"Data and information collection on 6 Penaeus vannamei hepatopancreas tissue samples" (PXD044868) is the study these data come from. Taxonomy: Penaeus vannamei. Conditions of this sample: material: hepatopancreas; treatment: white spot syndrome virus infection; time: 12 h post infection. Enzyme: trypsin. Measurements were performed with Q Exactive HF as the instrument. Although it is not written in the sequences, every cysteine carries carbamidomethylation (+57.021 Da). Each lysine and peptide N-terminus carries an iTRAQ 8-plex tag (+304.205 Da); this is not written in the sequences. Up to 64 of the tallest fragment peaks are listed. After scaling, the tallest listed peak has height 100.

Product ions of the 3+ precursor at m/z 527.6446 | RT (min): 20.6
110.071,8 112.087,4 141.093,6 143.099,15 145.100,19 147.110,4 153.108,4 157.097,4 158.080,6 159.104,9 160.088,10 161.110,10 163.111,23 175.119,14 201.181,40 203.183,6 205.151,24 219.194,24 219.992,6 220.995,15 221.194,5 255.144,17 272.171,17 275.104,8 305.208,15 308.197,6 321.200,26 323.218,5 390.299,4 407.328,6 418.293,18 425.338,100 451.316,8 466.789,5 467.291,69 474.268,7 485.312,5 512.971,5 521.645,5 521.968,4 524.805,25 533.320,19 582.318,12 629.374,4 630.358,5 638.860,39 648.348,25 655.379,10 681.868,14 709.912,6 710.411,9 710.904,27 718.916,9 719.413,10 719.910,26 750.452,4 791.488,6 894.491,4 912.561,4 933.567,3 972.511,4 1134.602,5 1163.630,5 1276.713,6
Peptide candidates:
1) IDDTQKPR	98%
Formula: C54[13C]14H117N19[15N]2O21 | Precursor error: -1.5 ppm | Share of listed intensity explained: 29% | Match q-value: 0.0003 | Source protein: NADH dehydrogenase (C7M84_021352, A0A423U8Q2) | Organism: Penaeus vannamei | Precursor neutral mass: 1579.912 Da | Order taken from the database: T4-K6
Assigned peaks: 112.087 imm(R-NH3), 175.119 y1, 255.144 y2-NH3, 272.171 y2, 390.299 a1, 418.293 b1, 467.291 y5 2+, 521.645 prec-H2O 3+, 521.968 prec-NH3 3+, 524.805 y6 2+, 533.320 b2, 582.318 y7 2+, 648.348 b3, 655.379 b6 2+, 933.567 y5, 1163.630 y7